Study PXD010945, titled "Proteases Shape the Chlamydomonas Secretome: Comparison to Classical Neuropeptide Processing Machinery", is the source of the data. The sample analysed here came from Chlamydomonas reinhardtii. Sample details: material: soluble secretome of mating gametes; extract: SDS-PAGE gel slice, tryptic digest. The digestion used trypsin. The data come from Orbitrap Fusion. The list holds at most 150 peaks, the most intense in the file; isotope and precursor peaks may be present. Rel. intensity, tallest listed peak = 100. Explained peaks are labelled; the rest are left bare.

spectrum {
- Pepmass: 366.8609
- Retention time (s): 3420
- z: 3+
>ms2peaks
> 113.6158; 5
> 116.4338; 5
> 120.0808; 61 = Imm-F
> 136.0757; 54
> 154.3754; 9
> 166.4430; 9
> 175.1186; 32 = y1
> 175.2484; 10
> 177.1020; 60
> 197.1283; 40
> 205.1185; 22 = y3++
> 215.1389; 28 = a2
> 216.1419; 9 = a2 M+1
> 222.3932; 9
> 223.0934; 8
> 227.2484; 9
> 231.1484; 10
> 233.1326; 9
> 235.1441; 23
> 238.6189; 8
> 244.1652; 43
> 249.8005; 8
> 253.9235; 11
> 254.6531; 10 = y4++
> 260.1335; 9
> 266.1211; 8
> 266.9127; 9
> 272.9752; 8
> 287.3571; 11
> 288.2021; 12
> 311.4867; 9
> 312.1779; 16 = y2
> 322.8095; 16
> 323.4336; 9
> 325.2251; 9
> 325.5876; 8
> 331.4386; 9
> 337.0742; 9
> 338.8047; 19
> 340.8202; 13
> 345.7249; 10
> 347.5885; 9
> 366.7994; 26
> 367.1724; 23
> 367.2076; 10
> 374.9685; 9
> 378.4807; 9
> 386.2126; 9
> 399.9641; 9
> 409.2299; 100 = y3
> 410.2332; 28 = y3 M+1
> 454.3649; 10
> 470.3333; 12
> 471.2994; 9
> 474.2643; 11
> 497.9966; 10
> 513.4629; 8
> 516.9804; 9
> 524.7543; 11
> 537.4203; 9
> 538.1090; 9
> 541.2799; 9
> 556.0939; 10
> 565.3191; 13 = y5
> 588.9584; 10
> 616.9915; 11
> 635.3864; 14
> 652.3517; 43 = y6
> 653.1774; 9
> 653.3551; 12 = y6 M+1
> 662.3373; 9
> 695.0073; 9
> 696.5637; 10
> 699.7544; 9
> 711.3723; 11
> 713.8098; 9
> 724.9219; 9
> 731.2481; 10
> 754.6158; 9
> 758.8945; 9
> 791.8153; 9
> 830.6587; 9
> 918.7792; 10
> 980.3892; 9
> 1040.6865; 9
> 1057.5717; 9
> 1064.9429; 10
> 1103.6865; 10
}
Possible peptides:
#1 ELGFSGVPHR [0.99]
Modifications: none
Elemental formula: C49H75N15O14
Calculated monoisotopic mass: 1097.5618 Da
Matched intensity: 29%
Protein: FACT complex subunit (CHLRE_12g540076v5, A0A2K3D701)
Residues: 830-839
Measured neutral mass: 1097.561 Da